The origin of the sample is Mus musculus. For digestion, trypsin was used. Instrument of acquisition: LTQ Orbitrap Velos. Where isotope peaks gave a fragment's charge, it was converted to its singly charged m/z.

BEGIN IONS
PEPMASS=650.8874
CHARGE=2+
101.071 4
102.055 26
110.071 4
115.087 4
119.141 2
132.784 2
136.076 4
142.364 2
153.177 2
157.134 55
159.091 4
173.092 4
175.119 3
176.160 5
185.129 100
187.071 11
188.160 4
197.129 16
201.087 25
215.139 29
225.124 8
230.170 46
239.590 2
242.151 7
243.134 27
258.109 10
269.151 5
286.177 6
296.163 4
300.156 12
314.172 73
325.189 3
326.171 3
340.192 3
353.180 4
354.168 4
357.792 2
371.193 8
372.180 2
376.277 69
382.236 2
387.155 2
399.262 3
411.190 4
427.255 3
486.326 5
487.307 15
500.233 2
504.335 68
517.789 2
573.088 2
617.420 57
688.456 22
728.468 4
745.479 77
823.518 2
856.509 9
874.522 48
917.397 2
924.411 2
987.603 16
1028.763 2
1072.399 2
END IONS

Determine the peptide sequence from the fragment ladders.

Precursor (2+) at m/z 650.8874: neutral mass 1299.760 Da.

y series, read from the C-terminus, starting from water plus a proton (19.018):
y1 376.277: +357.259 = K(+229.16)
y2 504.335: +128.058 = Q
y3 617.420: +113.085 = L/I
y4 688.456: +71.036 = A
y5 745.479: +57.023 = G
y6 874.522: +129.043 = E
y7 987.603: +113.081 = L/I
Step from the last y ion to MH+: 313.16 = a gap (residues unknown)

For the b series, read from the N-terminus and start from a proton (1.007):
b2 185.129: +184.122 = a gap that may be A + L/I (this step gives no order)
b3 314.172: +129.043 = E
b4 427.255: +113.083 = L/I

Combined: [184.122]ELEGALQK[+229.1629]. These steps give only the mass of each gap. Any L could be I.

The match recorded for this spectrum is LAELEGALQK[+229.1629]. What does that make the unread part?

184.122: LA, 184.121 by calculation
The peptide's calculated mass is 1299.760 Da.

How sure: 0.99
Annotated peaks:
* 376.277 = y1
* 504.335 = y2
* 617.420 = y3
* 688.456 = y4
* 745.479 = y5
* 874.522 = y6
* 987.603 = y7
* 185.129 = b2
* 314.172 = b3
* 427.255 = b4
* 486.326 = y2-H2O
* 487.307 = y2-NH3
* 856.509 = y6-H2O
* 296.163 = b3-H2O
* 157.134 = a2
* 286.177 = a3
* 399.262 = a4
* 173.092 = int. AE-CO
* 187.071 = int. EG
* 201.087 = int. AE
* 215.139 = int. EL-CO
* 225.124 = int. EL-H2O
* 242.151 = int. LQ
* 243.134 = int. EL
* 258.109 = int. EGA
* 300.156 = int. LEG
* 354.168 = int. ELE-H2O
* 371.193 = int. LEGA
* 372.180 = int. ELE
* 101.071 = Q immonium
* 102.055 = E immonium
* 230.170 = tag ion